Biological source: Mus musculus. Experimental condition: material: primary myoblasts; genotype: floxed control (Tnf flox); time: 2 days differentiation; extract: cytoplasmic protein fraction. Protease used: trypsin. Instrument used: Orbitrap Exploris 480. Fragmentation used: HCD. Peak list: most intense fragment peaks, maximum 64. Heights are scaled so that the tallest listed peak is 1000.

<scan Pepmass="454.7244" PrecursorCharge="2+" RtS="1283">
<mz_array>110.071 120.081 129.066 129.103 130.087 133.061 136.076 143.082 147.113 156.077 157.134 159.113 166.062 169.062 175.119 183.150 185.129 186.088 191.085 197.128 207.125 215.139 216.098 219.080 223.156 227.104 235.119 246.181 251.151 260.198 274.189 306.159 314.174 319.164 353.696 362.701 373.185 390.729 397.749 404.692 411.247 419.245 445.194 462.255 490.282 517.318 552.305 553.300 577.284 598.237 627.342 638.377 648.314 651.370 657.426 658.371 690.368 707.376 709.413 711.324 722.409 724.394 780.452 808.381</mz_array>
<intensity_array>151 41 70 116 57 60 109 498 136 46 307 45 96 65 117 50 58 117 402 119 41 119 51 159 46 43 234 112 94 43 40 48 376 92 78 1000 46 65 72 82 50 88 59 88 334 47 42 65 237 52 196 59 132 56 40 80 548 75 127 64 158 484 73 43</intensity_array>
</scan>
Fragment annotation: y1 +K = 147.11, y2 +V = 246.18, y4 +SE = 462.26, y5 +D = 577.28, y6 +L = 690.37, b2 +SM = 219.08, y1-H2O = 129.10, y1-NH3 = 130.09, a2 = 191.09
Proposed peptides: {"SMLDSEVK": "99%"}
Modifications: none; Intensity explained: 21%; Order not shown by the fragments: S1-M2, S5-E6